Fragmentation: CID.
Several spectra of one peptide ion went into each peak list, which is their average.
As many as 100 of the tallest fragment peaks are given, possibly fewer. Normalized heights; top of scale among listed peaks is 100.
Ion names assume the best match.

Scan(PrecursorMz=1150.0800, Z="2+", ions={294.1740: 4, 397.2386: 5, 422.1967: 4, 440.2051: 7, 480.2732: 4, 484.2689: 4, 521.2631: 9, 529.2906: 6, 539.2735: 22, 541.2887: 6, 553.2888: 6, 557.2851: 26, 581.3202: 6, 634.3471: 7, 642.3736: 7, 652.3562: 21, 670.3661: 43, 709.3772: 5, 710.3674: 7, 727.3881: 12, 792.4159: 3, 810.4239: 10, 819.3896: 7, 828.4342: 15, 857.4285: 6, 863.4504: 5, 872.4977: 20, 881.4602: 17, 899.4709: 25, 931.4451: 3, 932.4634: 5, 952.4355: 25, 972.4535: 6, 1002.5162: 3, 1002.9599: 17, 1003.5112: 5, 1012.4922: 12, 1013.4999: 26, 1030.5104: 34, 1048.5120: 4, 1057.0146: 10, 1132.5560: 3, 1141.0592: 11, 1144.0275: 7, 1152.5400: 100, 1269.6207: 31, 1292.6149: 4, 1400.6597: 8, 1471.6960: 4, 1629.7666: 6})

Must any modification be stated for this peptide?
None to report.

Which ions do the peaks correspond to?
- 670.3661: b7+
- 1030.5104: b11+
- 1269.6207: y11+
- 557.2851: b6+
- 1013.4999: y19++
- 899.4709: b10+
- 539.2735: b6-H2O+
- 652.3562: b7-H2O+
- 881.4602: b10-H2O+
- 828.4342: b9+
- 727.3881: b8+
- 1012.4922: b11-H2O+
- 1141.0592: p-H2O++
- 1057.0146: y20++
- 810.4239: b9-H2O+
- 1400.6597: y12+
- 440.2051: b5-H2O+
- 642.3736: a7+
- 710.3674: y6+
- 857.4285: y7+
- 581.3202: y5+
- 972.4535: y8+
- 529.2906: a6+
- 1629.7666: y15+
- 397.2386: internal PSVI
- 709.3772: b8-H2O+
- 1471.6960: y13+
- 480.2732: y4+
- 1048.5120: y20-NH3++
- 294.1740: y2+
- 1002.5162: a11+

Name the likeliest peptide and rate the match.
VSSPSVIGTAMPSLDFETSVFK
Conf.: confident
Other possibilities: none in contention

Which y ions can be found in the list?
y2, y4, y5, y6, y7, y8, y11, y12, y13, y15, y19 and y20.

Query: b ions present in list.
b6, b7, b8, b9, b10 and b11.

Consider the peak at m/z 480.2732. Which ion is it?
m/z 480.2732 corresponds to y4+, i.e. the last 4 residues (SVFK), charge 1+.